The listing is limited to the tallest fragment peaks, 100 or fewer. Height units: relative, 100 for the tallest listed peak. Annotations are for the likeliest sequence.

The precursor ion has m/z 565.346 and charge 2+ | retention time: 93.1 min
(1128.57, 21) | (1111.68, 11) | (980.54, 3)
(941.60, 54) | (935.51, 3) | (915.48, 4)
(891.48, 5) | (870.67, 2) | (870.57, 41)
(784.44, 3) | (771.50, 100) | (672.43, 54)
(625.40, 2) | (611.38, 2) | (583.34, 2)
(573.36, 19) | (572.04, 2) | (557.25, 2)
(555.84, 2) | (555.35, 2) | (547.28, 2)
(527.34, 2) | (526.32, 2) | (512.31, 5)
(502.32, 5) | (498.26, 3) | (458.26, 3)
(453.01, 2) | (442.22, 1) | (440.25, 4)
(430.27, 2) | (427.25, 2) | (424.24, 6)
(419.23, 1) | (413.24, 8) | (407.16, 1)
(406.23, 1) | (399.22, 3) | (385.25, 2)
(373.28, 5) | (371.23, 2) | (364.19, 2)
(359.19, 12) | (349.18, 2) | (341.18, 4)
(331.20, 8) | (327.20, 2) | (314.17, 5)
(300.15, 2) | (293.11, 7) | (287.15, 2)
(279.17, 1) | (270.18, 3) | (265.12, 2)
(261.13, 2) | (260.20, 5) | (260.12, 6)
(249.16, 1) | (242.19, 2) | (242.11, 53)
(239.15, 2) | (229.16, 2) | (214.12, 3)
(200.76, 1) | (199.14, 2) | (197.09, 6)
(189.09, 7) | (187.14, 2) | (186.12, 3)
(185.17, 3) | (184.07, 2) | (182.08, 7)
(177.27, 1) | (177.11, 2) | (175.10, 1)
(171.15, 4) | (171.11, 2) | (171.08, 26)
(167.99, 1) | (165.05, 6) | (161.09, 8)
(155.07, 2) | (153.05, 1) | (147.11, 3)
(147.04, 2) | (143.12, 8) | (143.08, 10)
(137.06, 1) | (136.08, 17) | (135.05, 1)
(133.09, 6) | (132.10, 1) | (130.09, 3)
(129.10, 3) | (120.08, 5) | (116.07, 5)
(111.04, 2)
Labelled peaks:
y1-H2O: 129.10
y1-NH3: 130.09
internal-AV-CO: 143.12
y1: 147.11
a2: 161.09
b2-H2O: 171.08
internal-AV: 171.11
internal-VV-CO: 171.15
b2: 189.09
internal-VV: 199.14
b3-H2O: 242.11
y2-H2O: 242.19
b3: 260.12
y2: 260.20
internal-AVV: 270.18
internal-VAE: 300.15
internal-AEL: 314.17
a4: 331.20
b4-H2O: 341.18
b4: 359.19
internal-TAVV: 371.23
y3: 373.28
internal-VVAE: 399.22
internal-VAEL: 413.24
internal-AELL: 427.25
a5: 430.27
b5-H2O: 440.25
b5: 458.26
y4: 502.32
y5-H2O: 555.35
y5: 573.36
y6: 672.43
y7: 771.50
y8: 870.57
y9: 941.60
Peptide call: STAVVVAELLK
Confidence in the match: secure, 99%
Molecular formula: C51H92N12O16
Theoretical neutral mass: 1128.6754 Da
Explained intensity: 69%
Backbone bonds with an ion: 9 of 10
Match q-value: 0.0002
Protein: UDP-N-acetylglucosamine transporter (SLC35A3, Q9Y2D2)
Protein positions: 40-50
Protein's organism: Homo sapiens

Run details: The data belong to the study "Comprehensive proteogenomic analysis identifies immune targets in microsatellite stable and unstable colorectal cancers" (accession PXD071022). Species sampled: Homo sapiens. No protease digestion was performed before the peptides were measured. The spectra were recorded on Orbitrap Ascend.